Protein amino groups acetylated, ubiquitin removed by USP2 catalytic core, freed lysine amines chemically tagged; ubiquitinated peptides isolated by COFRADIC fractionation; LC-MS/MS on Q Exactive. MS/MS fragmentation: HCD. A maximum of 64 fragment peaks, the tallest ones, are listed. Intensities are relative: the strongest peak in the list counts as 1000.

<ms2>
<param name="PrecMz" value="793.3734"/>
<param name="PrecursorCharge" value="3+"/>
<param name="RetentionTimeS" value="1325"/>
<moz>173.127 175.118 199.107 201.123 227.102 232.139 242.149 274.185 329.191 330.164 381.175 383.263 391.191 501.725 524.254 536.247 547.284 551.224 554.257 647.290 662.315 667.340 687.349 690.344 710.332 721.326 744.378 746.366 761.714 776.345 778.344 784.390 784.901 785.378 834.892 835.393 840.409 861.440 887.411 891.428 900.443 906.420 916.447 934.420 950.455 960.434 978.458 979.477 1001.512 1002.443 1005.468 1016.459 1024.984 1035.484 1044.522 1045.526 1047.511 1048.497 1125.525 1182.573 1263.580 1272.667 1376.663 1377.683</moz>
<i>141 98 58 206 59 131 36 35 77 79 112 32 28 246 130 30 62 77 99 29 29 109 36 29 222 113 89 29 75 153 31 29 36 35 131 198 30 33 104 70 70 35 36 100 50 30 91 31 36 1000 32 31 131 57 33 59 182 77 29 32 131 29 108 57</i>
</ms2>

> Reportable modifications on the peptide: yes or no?
No, none.

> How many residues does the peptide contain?
23 amino acid residues.

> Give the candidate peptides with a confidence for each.
SLEPPGEPGPSTNIPENDTVDGR, probability 99%

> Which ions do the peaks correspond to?
| m/z | ion |
|---|---|
| 1002.443 | y9 |
| 501.725 | y9^2 |
| 710.332 | b7 |
| 201.123 | b2 |
| 835.393 | y16^2 iso1 |
| 776.345 | y7 |
| 173.127 | a2 |
| 1263.580 | b13 |
| 1024.984 | y20^2 |
| 232.139 | y2 |
| 834.892 | y16^2 |
| 381.175 | internal-EPPG |
| 1376.663 | b14 |
| 554.257 | internal-PGPSTN |
| 175.118 | y1 |
| 330.164 | b3 |
| 1048.497 | b11 |
| 547.284 | y5 |
| 227.102 | internal-EP |
| 199.107 | internal-EP-CO |
| 1016.459 | y20-NH3^2 |